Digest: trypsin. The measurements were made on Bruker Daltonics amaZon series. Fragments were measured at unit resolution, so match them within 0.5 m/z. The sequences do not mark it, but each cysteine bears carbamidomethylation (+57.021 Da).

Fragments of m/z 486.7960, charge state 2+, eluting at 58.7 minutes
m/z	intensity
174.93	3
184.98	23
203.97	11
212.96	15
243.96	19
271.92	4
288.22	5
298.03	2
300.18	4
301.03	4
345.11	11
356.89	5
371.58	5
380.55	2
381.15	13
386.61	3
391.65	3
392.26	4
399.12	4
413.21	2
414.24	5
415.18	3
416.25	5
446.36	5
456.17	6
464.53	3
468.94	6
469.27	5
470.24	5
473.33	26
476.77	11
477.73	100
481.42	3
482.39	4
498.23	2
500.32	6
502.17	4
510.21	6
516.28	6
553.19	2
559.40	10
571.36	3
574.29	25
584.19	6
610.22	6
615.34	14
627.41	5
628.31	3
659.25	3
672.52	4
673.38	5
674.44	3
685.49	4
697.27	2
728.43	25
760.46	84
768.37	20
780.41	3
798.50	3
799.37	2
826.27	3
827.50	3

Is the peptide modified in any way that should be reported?
Negative.

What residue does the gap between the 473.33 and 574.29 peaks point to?
Measured gap 100.96 versus residue mass 101.05: a match to threonine (T).

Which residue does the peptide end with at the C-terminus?
Arginine, written R.

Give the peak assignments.
b2 212.96; y2 288.22; b3 300.18; y3 345.11; b4-H2O 381.15; y4 416.25; y5 473.33; precursor-H2O++ 477.73; b5 500.32; y6 574.29; y7 673.38; y7 isotope 674.44; b8 685.49; y8 760.46; b9-H2O 780.41; b9 798.50

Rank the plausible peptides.
VISVTGAGIR - very high

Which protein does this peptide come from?
Ion-translocating oxidoreductase complex subunit C (rnfC, S7TC88), residues 302 to 311.

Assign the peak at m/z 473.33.
m/z 473.33 corresponds to y5, i.e. the last 5 residues (GAGIR), charge 1+.

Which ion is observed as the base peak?
At m/z 477.73: precursor-H2O++, corresponding to the whole peptide after loss of water.